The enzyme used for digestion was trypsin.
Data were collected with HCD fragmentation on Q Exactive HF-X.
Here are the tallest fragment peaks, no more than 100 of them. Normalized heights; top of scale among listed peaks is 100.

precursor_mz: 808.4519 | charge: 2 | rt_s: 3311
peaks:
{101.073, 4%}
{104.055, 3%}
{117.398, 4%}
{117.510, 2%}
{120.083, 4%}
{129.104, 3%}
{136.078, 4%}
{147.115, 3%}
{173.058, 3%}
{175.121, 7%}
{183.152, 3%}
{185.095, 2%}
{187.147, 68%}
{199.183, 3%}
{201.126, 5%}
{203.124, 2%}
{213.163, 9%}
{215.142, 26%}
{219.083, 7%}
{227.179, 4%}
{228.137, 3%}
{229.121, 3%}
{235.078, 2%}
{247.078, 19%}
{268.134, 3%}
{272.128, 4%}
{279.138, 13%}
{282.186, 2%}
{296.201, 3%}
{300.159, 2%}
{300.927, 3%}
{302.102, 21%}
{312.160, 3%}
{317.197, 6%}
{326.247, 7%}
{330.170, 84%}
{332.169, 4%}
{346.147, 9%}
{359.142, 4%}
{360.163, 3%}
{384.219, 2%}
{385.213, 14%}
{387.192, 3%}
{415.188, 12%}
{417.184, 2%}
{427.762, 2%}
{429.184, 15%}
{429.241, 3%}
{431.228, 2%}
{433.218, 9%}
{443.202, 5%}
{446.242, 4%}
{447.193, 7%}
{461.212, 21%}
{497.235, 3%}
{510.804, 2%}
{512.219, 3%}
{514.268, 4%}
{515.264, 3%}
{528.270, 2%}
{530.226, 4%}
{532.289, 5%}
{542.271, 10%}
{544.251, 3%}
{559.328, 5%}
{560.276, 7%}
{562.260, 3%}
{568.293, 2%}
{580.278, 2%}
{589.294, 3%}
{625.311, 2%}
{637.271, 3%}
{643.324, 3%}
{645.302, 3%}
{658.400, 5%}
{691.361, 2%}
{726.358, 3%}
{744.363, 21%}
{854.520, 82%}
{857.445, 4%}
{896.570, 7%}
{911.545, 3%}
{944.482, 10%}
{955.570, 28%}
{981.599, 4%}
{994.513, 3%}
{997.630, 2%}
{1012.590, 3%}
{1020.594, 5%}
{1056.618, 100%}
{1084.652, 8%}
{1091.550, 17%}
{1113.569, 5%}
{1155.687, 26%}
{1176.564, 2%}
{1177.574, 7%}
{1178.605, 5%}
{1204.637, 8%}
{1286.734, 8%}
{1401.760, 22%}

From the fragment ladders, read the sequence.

Precursor record: m/z 808.4519 | charge 2+ | neutral mass 1614.889 Da.

The y-ion series, read from the C-terminus, with a start of 19.018 (water plus a proton):
y1 175.121: +156.103 = R
y3 317.197: +142.076 = tentatively A + A
y4 446.242: +129.045 = E
y5 559.328: +113.086 = L/I
y6 658.400: +99.072 = V
y8 854.520: +196.120 = possibly P + V (order not shown)
y9 955.570: +101.050 = T
y10 1056.618: +101.048 = T
y11 1155.687: +99.069 = V
y12 1286.734: +131.047 = M
y13 1401.760: +115.026 = D
What remains between the final y ion and the whole peptide (MH+)? 214.14 = possibly L/I + T (order not shown)

Start at 1.007 (a proton) and follow the b series from the N-terminus:
b2 215.142: +214.135 = possibly L/I + T (order not shown)
b3 330.170: +115.028 = D
b4 461.212: +131.042 = M

What the steps support is {214.135}DMVTT{196.120}VLE{142.076}R; they leave the rest open. I and L are not distinguished.

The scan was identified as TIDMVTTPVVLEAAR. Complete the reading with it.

214.135 Da is TI, whose residues add up to 214.132.
196.120 Da is PV, whose residues add up to 196.121.
142.076 Da is AA, whose residues add up to 142.074.
Total: 1614.865 Da calculated, 1614.889 Da from the precursor.

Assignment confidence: near certain
Assignments: y1 = 175.121, y3 = 317.197, y4 = 446.242, y5 = 559.328, y6 = 658.400, y8 = 854.520, y8(2+) = 427.762, y9 = 955.570, y10 = 1056.618, y11 = 1155.687, y12 = 1286.734, y13 = 1401.760, b2 = 215.142, b3 = 330.170, b4 = 461.212, b3-18 = 312.160, b4-18 = 443.202, b5-18 = 542.271, b6-18 = 643.324, b7-18 = 744.363, a2 = 187.147, a4 = 433.218, internal VT = 201.126, internal VL = 213.163, internal DM-28 = 219.083, internal ID = 229.121, internal DM = 247.078, internal EAA = 272.128, internal PVV = 296.201, internal TTP = 300.159, internal MVT = 332.169, internal DMV = 346.147, internal IDM = 360.163, internal LEAA = 385.213, internal DMVT = 447.193, imm(M) = 104.055